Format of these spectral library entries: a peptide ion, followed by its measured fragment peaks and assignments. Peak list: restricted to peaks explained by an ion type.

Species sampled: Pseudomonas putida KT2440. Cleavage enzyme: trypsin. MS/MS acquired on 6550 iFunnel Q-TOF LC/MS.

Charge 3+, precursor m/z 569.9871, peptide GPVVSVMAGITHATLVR
[70.065,0.225] [P immonium]  [72.081,0.767] [V immonium]  [86.097,0.166] [L/I immonium]  [110.070,0.087] [H immonium]  [127.088,0.288] [a2]
[155.082,0.697] [b2]  [187.106,0.120] [int(VS)]  [226.153,0.283] [a3]  [254.148,0.962] [b3]  [268.164,0.132] [int(VVS-H2O)]
[286.173,0.092] [int(VVS)]  [325.220,0.353] [a4]  [353.215,0.352] [b4]  [440.245,0.180] [b5]  [519.800,0.081] [y10^2]
[585.332,0.197] [y11^2]  [634.864,0.360] [y12^2]  [678.375,1.000] [y13^2]  [727.910,0.550] [y14^2]  [728.411,0.667] [y14^2 13C]
[777.443,0.090] [y15^2]  [797.454,0.162] [y7]  [967.566,0.085] [y9]
Conf.: high